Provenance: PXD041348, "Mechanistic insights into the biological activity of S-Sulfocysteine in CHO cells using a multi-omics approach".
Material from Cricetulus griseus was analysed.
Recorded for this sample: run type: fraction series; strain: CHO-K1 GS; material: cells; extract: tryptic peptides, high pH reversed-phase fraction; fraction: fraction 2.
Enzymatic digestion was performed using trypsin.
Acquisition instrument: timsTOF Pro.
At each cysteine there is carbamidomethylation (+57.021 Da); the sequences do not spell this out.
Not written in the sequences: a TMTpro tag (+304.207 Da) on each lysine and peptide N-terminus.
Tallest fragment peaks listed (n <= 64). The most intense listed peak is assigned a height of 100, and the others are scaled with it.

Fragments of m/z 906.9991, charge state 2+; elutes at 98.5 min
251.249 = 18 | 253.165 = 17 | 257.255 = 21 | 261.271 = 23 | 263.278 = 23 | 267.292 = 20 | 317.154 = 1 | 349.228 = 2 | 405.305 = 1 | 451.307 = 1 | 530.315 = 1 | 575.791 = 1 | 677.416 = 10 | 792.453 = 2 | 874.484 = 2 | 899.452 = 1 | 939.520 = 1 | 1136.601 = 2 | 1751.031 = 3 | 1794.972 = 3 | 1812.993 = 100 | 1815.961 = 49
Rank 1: VENQVFDPEK (90%)
Formula: C69[13C]14H131N15[15N]4O25
Bonds covered: 3 of 9
Observed mass: 1811.984 Da
Residues whose order the peaks leave open: V1-V5, P8-K10
Marked peaks: y3 677.416 | y4 792.453 | y5 939.520 | b5 874.484 | b7 1136.601